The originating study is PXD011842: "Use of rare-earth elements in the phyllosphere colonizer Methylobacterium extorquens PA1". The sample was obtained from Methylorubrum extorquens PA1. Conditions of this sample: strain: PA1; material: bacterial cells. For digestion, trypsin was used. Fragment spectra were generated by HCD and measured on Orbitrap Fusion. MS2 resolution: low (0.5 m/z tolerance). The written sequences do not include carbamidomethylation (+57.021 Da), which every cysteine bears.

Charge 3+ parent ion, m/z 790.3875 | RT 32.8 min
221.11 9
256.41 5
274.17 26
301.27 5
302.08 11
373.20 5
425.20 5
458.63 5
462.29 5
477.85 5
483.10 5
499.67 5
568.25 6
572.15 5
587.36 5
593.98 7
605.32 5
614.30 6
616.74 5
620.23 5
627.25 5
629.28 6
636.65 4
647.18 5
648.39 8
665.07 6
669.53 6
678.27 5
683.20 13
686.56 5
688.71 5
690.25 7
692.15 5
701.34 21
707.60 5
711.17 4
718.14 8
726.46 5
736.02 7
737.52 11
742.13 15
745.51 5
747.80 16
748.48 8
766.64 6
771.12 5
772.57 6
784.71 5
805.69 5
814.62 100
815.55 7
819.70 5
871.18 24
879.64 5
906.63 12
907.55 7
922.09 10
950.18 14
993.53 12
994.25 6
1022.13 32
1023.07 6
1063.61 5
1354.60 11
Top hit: AGPTGSSALPGSN[Deamidated]AQGSSARPQDVR [0.55] or AGPTGSSALPGSNAQ[Deamidated]GSSARPQDVR [0.25] or anything else [0.20]
Neutral mass: 2368.141 Da
Annotated peaks, assuming the first: {"814.62": "y16(2+)", "1022.13": "y21(2+)", "274.17": "y2", "871.18": "y17(2+)", "747.80": "y23(3+)", "950.18": "y19(2+)", "906.63": "y18(2+)", "993.53": "y20(2+)", "737.52": "y14(2+)", "1354.60": "b16", "614.30": "y5", "629.28": "b8"}